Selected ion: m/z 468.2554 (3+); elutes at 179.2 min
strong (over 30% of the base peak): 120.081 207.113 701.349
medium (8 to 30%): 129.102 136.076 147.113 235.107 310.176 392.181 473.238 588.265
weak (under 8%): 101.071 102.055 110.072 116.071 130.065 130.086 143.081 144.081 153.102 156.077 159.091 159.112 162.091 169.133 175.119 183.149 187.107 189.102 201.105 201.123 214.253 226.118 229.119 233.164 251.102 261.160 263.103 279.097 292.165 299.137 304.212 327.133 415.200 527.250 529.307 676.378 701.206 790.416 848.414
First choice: VPMSVVNFERPK 90%
Modified residues: none
Elemental formula: C63H103N17O17S
Theoretical neutral mass: 1401.7439 Da
Explained intensity: 18%
Bonds covered: 5 of 11
Organism: Callithrix jacchus
Precursor neutral mass: 1401.744 Da
Ions assigned: 120.08 is imm(F), 147.11 is y1, 129.10 is y1-H2O, 130.09 is y1-NH3, 169.13 is a2, 790.42 is y6, 102.06 is imm(E), 676.38 is y5, 529.31 is y4, 415.20 is b4

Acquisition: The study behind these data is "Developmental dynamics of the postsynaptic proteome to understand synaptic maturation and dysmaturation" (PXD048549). Species listed for the study: Callithrix jacchus and Mus musculus. Experimental condition: health: normal; time: adult; extract: postsynaptic density fraction. Digestion protease: trypsin. Spectra from Q Exactive HF-X, fragmentation method HCD.